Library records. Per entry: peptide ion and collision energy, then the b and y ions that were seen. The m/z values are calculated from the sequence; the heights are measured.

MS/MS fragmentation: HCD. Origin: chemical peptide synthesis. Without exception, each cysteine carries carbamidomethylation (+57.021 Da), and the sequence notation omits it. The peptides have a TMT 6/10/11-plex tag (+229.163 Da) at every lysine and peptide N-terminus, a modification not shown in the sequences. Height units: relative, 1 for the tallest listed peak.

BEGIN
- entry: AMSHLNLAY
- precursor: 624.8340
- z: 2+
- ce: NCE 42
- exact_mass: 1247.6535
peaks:
182.081(0.06) (y1),253.118(0.02) (y2),301.207(0.10) (b1),328.673(0.86) (b4^2+),385.215(0.18) (b5^2+),432.248(0.25) (b2),442.237(0.46) (b6^2+),498.779(0.03) (b7^2+),519.280(1.00) (b3),656.339(0.72) (b4),
769.423(0.05) (b5),883.466(0.03) (b6)
END

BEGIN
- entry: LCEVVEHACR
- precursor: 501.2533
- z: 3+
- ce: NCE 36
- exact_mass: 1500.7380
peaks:
175.119(0.22) (y1),272.126(0.33) (y4^2+),335.150(0.10) (y2),336.648(0.05) (y5^2+),343.254(0.17) (b1),386.182(0.05) (y6^2+),406.187(0.44) (y3),503.285(0.39) (b2),543.246(0.52) (y4),548.787(0.04) (b7^2+),
632.328(1.00) (b3),672.288(0.50) (y5),731.396(0.58) (b4),771.357(0.32) (y6),830.464(0.15) (b5),870.425(0.05) (y7),959.507(0.11) (b6)
END

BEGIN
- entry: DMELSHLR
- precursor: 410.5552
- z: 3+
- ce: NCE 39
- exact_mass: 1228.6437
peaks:
175.119(0.52) (y1),213.135(0.40) (y3^2+),256.651(0.16) (y4^2+),288.203(0.50) (y2),313.193(0.02) (y5^2+),345.197(0.88) (b1),425.262(0.41) (y3),476.238(0.82) (b2),512.294(0.78) (y4),605.280(1.00) (b3),
625.378(0.15) (y5),718.364(0.09) (b4),754.421(0.03) (y6),805.396(0.03) (b5)
END